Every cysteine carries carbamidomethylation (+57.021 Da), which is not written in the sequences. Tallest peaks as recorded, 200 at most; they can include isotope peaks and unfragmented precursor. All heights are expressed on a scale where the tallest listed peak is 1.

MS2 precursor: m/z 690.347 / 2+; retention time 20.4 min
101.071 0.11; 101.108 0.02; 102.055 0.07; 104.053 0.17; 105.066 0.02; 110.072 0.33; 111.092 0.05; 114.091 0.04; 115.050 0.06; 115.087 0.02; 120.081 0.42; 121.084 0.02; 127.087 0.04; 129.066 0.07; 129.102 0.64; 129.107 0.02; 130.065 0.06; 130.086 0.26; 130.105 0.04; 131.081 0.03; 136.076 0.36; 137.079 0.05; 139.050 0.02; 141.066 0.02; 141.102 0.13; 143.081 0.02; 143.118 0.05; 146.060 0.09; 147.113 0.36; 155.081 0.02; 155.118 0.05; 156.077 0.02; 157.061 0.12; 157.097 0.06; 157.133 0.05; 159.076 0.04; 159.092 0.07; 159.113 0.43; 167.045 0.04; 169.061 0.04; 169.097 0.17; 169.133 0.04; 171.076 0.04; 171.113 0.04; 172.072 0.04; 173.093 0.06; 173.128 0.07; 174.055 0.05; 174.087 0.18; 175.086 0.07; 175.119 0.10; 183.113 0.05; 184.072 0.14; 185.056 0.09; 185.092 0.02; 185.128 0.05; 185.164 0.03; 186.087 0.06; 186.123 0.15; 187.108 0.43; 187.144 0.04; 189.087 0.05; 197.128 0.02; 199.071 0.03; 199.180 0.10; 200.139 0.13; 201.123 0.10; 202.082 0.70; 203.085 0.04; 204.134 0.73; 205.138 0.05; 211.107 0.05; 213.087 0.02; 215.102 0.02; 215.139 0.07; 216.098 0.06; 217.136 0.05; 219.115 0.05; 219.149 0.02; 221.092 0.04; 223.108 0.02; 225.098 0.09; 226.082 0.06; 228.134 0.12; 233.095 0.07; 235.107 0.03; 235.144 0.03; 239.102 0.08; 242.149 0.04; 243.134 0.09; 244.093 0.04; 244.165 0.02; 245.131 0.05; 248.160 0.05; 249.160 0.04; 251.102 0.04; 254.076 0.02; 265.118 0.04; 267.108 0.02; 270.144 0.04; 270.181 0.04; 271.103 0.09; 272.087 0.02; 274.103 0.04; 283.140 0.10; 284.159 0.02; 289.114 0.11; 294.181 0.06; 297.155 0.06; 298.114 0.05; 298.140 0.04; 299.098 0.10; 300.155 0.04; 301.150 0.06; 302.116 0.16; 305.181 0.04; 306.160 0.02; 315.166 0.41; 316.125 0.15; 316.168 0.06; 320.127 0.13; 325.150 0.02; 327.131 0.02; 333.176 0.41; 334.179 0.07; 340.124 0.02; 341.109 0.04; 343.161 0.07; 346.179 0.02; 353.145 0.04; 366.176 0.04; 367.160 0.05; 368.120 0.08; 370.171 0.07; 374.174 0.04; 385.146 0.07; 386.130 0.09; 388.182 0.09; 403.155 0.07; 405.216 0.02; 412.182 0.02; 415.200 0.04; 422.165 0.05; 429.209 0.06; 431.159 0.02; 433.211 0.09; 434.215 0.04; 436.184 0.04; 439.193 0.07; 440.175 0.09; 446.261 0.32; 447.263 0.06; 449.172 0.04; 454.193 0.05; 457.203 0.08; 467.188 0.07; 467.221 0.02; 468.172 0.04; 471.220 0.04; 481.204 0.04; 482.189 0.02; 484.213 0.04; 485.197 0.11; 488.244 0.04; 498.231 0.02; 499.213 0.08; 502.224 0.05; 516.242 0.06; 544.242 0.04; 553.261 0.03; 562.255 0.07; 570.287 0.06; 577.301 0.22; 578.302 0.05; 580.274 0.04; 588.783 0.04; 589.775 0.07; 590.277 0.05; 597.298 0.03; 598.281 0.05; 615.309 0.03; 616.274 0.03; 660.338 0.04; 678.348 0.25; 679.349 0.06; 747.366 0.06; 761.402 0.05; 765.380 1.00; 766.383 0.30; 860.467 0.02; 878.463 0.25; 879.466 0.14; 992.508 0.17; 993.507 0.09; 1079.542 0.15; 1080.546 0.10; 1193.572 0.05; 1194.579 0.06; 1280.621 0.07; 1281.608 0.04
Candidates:
1) VSNSNISTMLEGK, probability 0.99
Elemental formula: C56H98N16O22S
Calculated monoisotopic mass: 1378.6762 Da
Explained intensity: 63%
Peak identities:
m/z 147.113: y1
m/z 204.134: y2
m/z 333.176: y3
m/z 446.261: y4
m/z 577.301: y5
m/z 678.348: y6
m/z 765.380: y7
m/z 878.463: y8
m/z 992.508: y9
m/z 1079.542: y10
m/z 1193.572: y11
m/z 597.298: y11(2+)
m/z 1280.621: y12
m/z 187.108: b2
m/z 301.150: b3
m/z 388.182: b4
m/z 502.224: b5
m/z 615.309: b6
m/z 129.102: y1-H2O
m/z 130.086: y1-NH3
m/z 186.123: y2-H2O
m/z 315.166: y3-H2O
m/z 660.338: y6-H2O
m/z 747.366: y7-H2O
m/z 488.244: y9-NH3(2+)
m/z 588.783: y11-NH3(2+)
m/z 169.097: b2-H2O
m/z 283.140: b3-H2O
m/z 370.171: b4-H2O
m/z 484.213: b5-H2O
m/z 485.197: b5-NH3
m/z 598.281: b6-NH3
m/z 159.113: a2
m/z 171.076: internal-ST-H2O
m/z 173.128: internal-IS-CO
m/z 174.087: internal-SN-CO
m/z 183.113: internal-IS-H2O
m/z 184.072: internal-SN-H2O
m/z 189.087: internal-ST
m/z 200.139: internal-NI-CO
m/z 201.123: internal-IS
m/z 202.082: internal-SN
m/z 215.139: internal-LE-CO
m/z 217.136: internal-ML-CO
m/z 228.134: internal-NI
m/z 233.095: internal-TM
m/z 243.134: internal-LE
m/z 245.131: internal-ML
m/z 271.103: internal-SNS-H2O
m/z 289.114: internal-SNS
m/z 298.114: internal-NSN-H2O
m/z 300.155: internal-LEG
m/z 302.116: internal-STM-H2O
m/z 316.125: internal-NSN
m/z 320.127: internal-STM
m/z 346.179: internal-TML
m/z 374.174: internal-MLE
m/z 403.155: internal-SNSN
m/z 429.209: internal-NSNI
m/z 433.211: internal-ISTM
m/z 101.108: imm. K
m/z 102.055: imm. E
m/z 104.053: imm. M
m/z 203.085: internal-SN+i
m/z 205.138: y2+i
m/z 316.168: y3-H2O+i
m/z 334.179: y3+i
m/z 434.215: internal-ISTM+i
m/z 447.263: y4+i
m/z 578.302: y5+i
m/z 679.349: y6+i
m/z 766.383: y7+i
m/z 879.466: y8+i
m/z 993.507: y9+i
m/z 1080.546: y10+i
m/z 1194.579: y11+i

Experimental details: The protease here was trypsin. Spectra from Q Exactive, fragmentation method HCD.